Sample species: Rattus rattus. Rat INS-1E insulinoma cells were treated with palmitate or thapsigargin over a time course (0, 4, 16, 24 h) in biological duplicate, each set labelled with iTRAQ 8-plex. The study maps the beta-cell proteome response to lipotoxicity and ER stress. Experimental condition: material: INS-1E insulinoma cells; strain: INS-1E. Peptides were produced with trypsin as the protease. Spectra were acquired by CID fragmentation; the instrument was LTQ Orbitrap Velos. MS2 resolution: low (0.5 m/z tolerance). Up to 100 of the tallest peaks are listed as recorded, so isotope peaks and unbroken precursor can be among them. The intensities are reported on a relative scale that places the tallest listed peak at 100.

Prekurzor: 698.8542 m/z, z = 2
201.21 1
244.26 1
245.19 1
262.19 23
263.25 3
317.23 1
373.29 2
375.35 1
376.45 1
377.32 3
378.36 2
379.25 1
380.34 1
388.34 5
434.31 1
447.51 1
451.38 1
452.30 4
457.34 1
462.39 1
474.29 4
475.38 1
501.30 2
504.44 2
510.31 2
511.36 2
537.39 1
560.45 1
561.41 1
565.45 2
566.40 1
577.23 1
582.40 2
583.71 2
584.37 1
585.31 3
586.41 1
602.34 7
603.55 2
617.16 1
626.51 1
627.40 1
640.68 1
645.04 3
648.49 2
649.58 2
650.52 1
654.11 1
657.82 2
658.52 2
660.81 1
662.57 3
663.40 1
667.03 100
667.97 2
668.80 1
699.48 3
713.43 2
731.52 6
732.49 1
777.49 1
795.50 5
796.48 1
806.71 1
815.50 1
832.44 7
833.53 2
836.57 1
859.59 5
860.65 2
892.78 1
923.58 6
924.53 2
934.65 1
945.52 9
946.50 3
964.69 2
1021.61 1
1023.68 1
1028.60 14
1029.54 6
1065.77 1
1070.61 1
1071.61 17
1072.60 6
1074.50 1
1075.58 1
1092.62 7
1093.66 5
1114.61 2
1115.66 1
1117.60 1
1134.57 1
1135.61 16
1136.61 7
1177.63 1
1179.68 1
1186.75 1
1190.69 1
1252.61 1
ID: (itraq8)-M(ox)ITEQPDSR
ID confidence: very strong
Formula: C50[13C]7H97N16[15N]O21S; Mass error: -2.3 ppm; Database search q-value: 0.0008
Identified fragments: 262.19 (y2), 377.32 (y3), 452.30 (b1), 474.29 (y4), 475.38 (y4+i), 585.31 (y5-NH3), 586.41 (y5-NH3+i), 602.34 (y5), 648.49 (b3-H2O), 731.52 (y6), 732.49 (y6+i), 795.50 (b4), 796.48 (b4+i), 832.44 (y7), 833.53 (y7+i), 923.58 (b5), 924.53 (b5+i), 945.52 (y8), 946.50 (y8+i), 1135.61 (b7), 1136.61 (b7+i)